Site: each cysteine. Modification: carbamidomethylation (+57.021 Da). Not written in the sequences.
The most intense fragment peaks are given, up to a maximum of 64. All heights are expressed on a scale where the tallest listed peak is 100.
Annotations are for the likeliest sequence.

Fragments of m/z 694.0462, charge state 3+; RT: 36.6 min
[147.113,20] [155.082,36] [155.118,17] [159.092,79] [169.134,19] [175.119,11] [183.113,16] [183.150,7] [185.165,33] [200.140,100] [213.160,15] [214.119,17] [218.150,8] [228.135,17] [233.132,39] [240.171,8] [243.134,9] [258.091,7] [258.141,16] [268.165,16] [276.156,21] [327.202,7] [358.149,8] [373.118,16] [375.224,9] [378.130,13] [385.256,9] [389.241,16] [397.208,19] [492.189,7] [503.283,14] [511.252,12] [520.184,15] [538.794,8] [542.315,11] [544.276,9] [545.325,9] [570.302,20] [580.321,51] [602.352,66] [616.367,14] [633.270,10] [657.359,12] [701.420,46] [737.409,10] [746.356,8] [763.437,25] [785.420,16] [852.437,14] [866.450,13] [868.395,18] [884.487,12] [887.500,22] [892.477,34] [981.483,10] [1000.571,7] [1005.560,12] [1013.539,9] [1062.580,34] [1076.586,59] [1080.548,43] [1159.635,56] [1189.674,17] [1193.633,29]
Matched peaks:
- 147.113: y1
- 276.156: y2
- 389.241: y3
- 545.325: y5
- 602.352: y6
- 701.420: y7
- 887.500: y8
- 213.160: b2
- 570.302: b5
- 852.437: b8
- 1080.548: b10
- 1193.633: b11
- 185.165: a2
- 214.119: VGG internal
- 327.202: GGVL internal
- 358.149: YGH internal
- 511.252: PANID internal
- 159.092: W immonium
Possible peptides:
1) VLYGHPANIDLWVGGVLEK (prob. 0.99)
Chemical formula: C98H150N24O26
Theoretical neutral mass: 2079.1153 Da
Mass error: +0.7 ppm
Share of listed intensity explained: 35%
Backbone bonds with an ion: 11 of 18
Protein's organism: Trichuris suis
Likely co-fragmented peptide: M[Oxidation]IPCDFILPIETHNPIR, charge 3, m/z 694.69; its peaks: y1 175.119, y3 385.256, y6 737.409, y7 866.450, y9 1076.586, y10 1189.674

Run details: The biological source of the sample is Trichuris suis. Proteolysis: trypsin. Mass spectrometer: Q Exactive.